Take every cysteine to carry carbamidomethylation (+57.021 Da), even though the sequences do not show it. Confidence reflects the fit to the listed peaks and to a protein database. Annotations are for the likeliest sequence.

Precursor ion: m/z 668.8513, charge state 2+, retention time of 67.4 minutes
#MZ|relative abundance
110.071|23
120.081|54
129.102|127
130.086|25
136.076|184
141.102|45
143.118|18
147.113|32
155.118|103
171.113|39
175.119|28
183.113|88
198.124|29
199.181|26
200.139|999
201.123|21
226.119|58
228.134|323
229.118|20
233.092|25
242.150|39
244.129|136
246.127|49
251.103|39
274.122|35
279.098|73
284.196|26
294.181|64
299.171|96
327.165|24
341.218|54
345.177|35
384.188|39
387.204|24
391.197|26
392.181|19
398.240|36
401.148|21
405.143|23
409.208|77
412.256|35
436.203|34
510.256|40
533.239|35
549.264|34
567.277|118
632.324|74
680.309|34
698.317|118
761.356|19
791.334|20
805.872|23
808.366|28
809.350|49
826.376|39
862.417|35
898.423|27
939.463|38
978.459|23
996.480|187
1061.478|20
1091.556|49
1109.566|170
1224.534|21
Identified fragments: [(294.18, "y2 +KF"), (409.21, "y3 +N(deam)"), (510.26, "y4 +T"), (567.28, "y5 +G"), (698.32, "y6 +M"), (826.38, "y7 +Q"), (939.46, "y8 +L"), (996.48, "y9 +G"), (1109.57, "y10 +I"), (228.13, "b2 +NI"), (341.22, "b3 +I"), (398.24, "b4 +G"), (391.20, "y3-H2O"), (392.18, "y3-NH3"), (549.26, "y5-H2O"), (680.31, "y6-H2O"), (808.37, "y7-H2O"), (809.35, "y7-NH3"), (1091.56, "y10-H2O"), (200.14, "a2"), (143.12, "int(IG-CO)"), (171.11, "int(IG)"), (242.15, "int(LQ)"), (244.13, "int(N(deam)K)"), (284.20, "int(IIG)"), (299.17, "int(GLQ)"), (327.17, "int(TN(deam)K-H2O)"), (345.18, "int(TN(deam)K)"), (405.14, "int(MGTN(deam))"), (412.26, "int(IGLQ)"), (120.08, "imm F")]
Best match: NIIGLQMGTN(deam)KF, very high
Modifications: deamidation on N10
Chemical formula: C59H97N15O18S
Calculated monoisotopic mass: 1335.6857 Da
Cleavages seen: 9 of 11
Protein: Calponin-1 (CNN1, P51911)

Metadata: Taxon: Homo sapiens. Conditions of this sample: clinical group: histologically normal; time: adult; material: urinary bladder; extract: basic reversed-phase peptide fractionation; method: basic reversed-phase fractionation, LTQ Orbitrap Elite; fraction: 20. Fragmentation | HCD.